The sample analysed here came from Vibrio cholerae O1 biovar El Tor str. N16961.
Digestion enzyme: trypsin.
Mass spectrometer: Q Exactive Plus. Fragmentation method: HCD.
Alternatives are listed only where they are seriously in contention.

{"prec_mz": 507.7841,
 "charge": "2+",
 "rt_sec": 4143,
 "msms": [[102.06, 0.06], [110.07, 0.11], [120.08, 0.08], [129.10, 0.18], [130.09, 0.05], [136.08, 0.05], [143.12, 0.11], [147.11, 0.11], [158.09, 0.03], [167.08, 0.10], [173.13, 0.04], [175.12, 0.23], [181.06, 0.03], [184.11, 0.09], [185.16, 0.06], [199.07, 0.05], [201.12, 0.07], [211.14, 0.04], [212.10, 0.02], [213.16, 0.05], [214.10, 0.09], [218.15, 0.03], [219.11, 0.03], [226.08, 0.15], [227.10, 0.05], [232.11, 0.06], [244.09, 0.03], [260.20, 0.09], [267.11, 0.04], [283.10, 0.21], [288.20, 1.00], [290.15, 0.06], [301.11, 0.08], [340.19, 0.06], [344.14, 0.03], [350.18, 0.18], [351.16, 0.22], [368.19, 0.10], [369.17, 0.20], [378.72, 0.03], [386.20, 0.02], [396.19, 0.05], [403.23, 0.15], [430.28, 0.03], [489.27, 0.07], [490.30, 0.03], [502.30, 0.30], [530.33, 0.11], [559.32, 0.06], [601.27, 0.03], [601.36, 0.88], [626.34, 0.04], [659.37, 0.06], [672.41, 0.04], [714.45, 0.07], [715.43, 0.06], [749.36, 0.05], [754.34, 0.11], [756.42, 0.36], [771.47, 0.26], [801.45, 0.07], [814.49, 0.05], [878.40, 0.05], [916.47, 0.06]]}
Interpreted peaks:
  175.12 y1
  288.20 y2
  403.23 y3
  502.30 y4
  601.36 y5
  714.45 y6
  771.47 y7
  244.09 b2
  301.11 b3
  158.09 y1-NH3
  386.20 y3-NH3
  226.08 b2-H2O
  283.10 b3-H2O
  396.19 b4-H2O
  102.06 a1
  185.16 int IV-CO
  213.16 int IV
Suggested sequence: ENGIVVDIR - 99%
Modifications: none | Molecular formula: C43H75N13O15 | Monoisotopic mass: 1013.5506 Da | Precursor error: +3.0 ppm | Share of listed intensity explained: 50% | Protein match: Rhodanese domain-containing protein (VC_2654, Q9KNS7) | Neutral mass: 1013.554 Da | Order not shown by the fragments: E1-N2